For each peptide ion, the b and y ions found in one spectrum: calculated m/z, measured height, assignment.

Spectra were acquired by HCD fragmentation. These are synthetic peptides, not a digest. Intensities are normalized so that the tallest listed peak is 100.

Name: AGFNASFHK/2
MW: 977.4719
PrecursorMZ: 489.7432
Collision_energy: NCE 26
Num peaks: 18
129.066 10 b(2)
147.113 20 y(1)
276.134 16 b(3)
284.172 20 y(2)
352.180 14 y(6)^2+
390.177 14 b(4)
425.714 90 y(7)^2+
431.240 12 y(3)
454.225 91 y(8)^2+
461.214 11 b(5)
518.272 51 y(4)
548.246 2 b(6)
589.309 63 y(5)
695.315 2 b(7)
703.352 100 y(6)
832.374 13 b(8)
850.421 18 y(7)
907.442 13 y(8)

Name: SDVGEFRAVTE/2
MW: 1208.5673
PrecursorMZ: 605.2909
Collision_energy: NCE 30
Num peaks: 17
148.060 27 y(1)
203.066 19 b(2)
249.108 46 y(2)
302.135 4 b(3)
359.156 5 b(4)
396.188 2 b(7)^2+
431.706 4 b(8)^2+
488.199 3 b(5)
575.315 7 y(5)
722.383 30 y(6)
791.368 4 b(7)
851.426 13 y(7)
862.405 8 b(8)
908.447 100 y(8)
961.474 31 b(9)
1007.516 11 y(9)
1062.521 7 b(10)

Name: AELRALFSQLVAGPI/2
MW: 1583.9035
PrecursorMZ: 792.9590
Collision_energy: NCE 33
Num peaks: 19
201.087 1 b(2)
229.155 100 y(2)
286.176 32 y(3)
357.213 8 y(4)
401.235 2 b(7)^2+
444.751 1 b(8)^2+
456.282 3 y(5)
470.272 2 b(4)
508.780 7 b(9)^2+
565.322 6 b(10)^2+
654.393 5 b(6)
801.462 7 b(7)
888.494 2 b(8)
1016.552 19 b(9)
1129.636 17 b(10)
1228.705 24 b(11)
1271.747 13 y(12)
1299.742 26 b(12)
1356.763 33 b(13)

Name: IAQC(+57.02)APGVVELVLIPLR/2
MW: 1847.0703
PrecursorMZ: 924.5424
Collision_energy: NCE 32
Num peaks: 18
175.119 6 y(1)
185.128 4 b(2)
313.187 8 b(3)
385.256 21 y(3)
473.218 4 b(4)
498.340 5 y(4)
544.255 3 b(5)
611.424 6 y(5)
652.919 3 y(12)^2+
710.492 6 y(6)
823.576 4 y(7)
952.619 8 y(8)
1051.687 16 y(9)
1150.756 3 y(10)
1207.777 5 y(11)
1304.830 100 y(12)
1375.867 12 y(13)
1535.898 9 y(14)

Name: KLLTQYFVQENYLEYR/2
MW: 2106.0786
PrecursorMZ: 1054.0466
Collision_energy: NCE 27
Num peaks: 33
175.119 21 y(1)
242.186 14 b(2)
338.182 60 y(2)
355.270 44 b(3)
456.318 19 b(4)
467.225 30 y(3)
580.309 19 y(4)
584.377 33 b(5)
743.372 14 y(5)
747.440 50 b(6)
826.391 3 y(12)^2+
857.415 37 y(6)
876.915 3 y(13)^2+
894.508 34 b(7)
933.457 4 y(14)^2+
986.458 50 y(7)
989.999 6 y(15)^2+
993.577 49 b(8)
1114.516 100 y(8)
1121.635 16 b(9)
1213.585 77 y(9)
1250.678 10 b(10)
1360.653 100 y(10)
1364.721 4 b(11)
1523.717 81 y(11)
1527.784 6 b(12)
1640.868 7 b(13)
1651.775 37 y(12)
1752.823 51 y(13)
1769.911 10 b(14)
1865.907 20 y(14)
1932.974 4 b(15)
1978.991 6 y(15)

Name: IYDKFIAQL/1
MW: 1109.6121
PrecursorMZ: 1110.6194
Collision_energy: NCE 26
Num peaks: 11
331.198 4 y(3)
392.182 9 b(3)
520.277 27 b(4)
591.350 5 y(5)
667.345 71 b(5)
719.445 10 y(6)
780.429 100 b(6)
834.472 9 y(7)
851.466 83 b(7)
979.525 72 b(8)
997.535 6 y(8)

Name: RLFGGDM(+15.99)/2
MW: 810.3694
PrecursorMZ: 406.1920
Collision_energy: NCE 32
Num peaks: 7
166.053 55 y(1)
270.192 18 b(2)
281.080 13 y(2)
417.261 22 b(3)
474.282 25 b(4)
531.304 39 b(5)
646.331 100 b(6)

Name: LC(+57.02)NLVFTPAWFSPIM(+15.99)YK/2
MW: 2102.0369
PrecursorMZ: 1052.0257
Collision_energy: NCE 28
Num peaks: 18
274.122 33 b(2)
310.176 5 y(2)
388.165 69 b(3)
457.212 7 y(3)
501.249 58 b(4)
600.317 33 b(5)
628.313 3 y(10)^2+
667.348 33 y(5)
747.386 11 b(6)
754.380 26 y(6)
848.433 15 b(7)
901.449 18 y(7)
1087.528 12 y(8)
1158.565 4 y(9)
1255.618 100 y(10)
1356.666 37 y(11)
1503.734 53 y(12)
1602.802 12 y(13)

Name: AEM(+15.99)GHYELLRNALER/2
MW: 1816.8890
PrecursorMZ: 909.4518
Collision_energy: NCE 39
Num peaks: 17
175.119 100 y(1)
201.087 19 b(2)
304.162 9 y(2)
417.246 6 y(3)
488.283 12 y(4)
492.801 6 y(8)^2+
542.203 4 b(5)
557.322 3 y(9)^2+
602.326 21 y(5)
638.854 5 y(10)^2+
707.383 9 y(11)^2+
735.894 12 y(12)^2+
758.427 1 y(6)
871.511 2 y(7)
984.595 4 y(8)
1113.637 2 y(9)
1276.701 2 y(10)

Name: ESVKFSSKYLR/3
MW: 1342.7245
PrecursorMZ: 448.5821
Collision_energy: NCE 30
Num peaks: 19
175.119 13 y(1)
217.082 4 b(2)
226.137 6 y(3)^2+
288.203 22 y(2)
290.184 6 y(4)^2+
333.700 7 y(5)^2+
377.216 13 y(6)^2+
450.751 31 y(7)^2+
451.266 100 y(3)
514.798 40 y(8)^2+
564.332 13 y(9)^2+
579.361 17 y(4)
591.314 2 b(5)
607.848 14 y(10)^2+
666.393 10 y(5)
678.346 2 b(6)
753.425 14 y(6)
900.494 16 y(7)
1028.589 2 y(8)

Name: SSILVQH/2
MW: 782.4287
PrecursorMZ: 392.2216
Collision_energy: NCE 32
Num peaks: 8
156.077 100 y(1)
175.071 16 b(2)
284.135 18 y(2)
288.155 3 b(3)
305.190 2 y(5)^2+
383.204 23 y(3)
496.288 32 y(4)
609.372 8 y(5)

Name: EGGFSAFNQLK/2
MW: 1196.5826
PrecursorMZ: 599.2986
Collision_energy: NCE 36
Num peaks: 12
147.113 37 y(1)
187.071 21 b(2)
244.093 25 b(3)
260.197 27 y(2)
388.255 18 y(3)
502.298 46 y(4)
649.367 71 y(5)
720.404 63 y(6)
807.436 100 y(7)
954.504 9 y(8)
1011.526 8 y(9)
1068.547 5 y(10)

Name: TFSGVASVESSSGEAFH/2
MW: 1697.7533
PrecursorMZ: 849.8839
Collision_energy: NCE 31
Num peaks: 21
156.077 77 y(1)
249.123 45 b(2)
303.145 24 y(2)
336.155 13 b(3)
374.182 32 y(3)
393.177 22 b(4)
492.245 14 b(5)
503.225 6 y(4)
560.246 21 y(5)
563.282 8 b(6)
647.278 23 y(6)
650.314 3 b(7)
734.310 29 y(7)
821.342 51 y(8)
950.385 63 y(9)
1049.453 32 y(10)
1136.485 71 y(11)
1207.523 100 y(12)
1306.591 8 y(13)
1363.612 12 y(14)
1450.645 21 y(15)